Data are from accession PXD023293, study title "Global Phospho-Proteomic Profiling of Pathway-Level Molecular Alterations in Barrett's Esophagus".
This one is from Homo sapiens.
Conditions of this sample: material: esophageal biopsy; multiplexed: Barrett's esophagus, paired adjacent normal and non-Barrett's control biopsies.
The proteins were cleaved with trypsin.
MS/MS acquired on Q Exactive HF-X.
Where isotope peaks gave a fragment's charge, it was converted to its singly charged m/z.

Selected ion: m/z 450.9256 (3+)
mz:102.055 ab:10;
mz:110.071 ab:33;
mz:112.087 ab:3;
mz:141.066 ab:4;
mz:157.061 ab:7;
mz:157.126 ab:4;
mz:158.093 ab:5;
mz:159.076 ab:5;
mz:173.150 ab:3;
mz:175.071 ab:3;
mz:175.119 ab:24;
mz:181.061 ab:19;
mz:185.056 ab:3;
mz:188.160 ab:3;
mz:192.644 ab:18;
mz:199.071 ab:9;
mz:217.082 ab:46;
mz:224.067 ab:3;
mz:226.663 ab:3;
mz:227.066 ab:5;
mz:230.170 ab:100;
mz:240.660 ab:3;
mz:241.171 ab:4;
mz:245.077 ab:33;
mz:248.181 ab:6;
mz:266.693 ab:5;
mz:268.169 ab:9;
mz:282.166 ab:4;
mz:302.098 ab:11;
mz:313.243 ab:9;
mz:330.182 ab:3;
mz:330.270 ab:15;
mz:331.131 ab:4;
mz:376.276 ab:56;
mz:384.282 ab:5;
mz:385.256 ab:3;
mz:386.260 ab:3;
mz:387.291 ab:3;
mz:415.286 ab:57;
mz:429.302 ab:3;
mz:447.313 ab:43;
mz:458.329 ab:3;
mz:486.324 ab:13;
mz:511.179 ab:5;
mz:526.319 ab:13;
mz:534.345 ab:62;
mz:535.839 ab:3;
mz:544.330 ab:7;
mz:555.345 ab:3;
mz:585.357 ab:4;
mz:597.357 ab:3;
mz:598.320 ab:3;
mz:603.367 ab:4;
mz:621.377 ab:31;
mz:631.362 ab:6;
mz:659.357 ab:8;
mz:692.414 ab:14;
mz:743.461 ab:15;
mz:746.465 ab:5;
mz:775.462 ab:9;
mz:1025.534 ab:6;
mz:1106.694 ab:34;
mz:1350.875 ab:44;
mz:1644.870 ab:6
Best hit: DEGK(tmt)ASSAK(tmt), probability 0.99
Modifications: a TMT 6/10/11-plex tag on K4 and a TMT 6/10/11-plex tag on K9
Chemical formula: C51[13C]8H101N13[15N]2O20
Monoisotopic mass: 1349.7556 Da
Precursor error: -0.5 ppm
Intensity explained: 56%
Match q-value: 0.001
Neutral mass: 1349.755 Da
Order not shown by the fragments: D1-E2
Annotation:
ion	m/z
imm(E)	102.055
a2	217.082
b2-H2O	227.066
tag ion	230.170
b2	245.077
b3	302.098
b4++	330.182
y1	376.276
y2-H2O	429.302
y2	447.313
internal-GK(tmt)A	486.324
internal-EGK(tmt)-H2O	526.319
y3	534.345
internal-EGK(tmt)	544.330
y4-H2O	603.367
y4	621.377
a4	631.362
b4	659.357
y5	692.414
y7	1106.694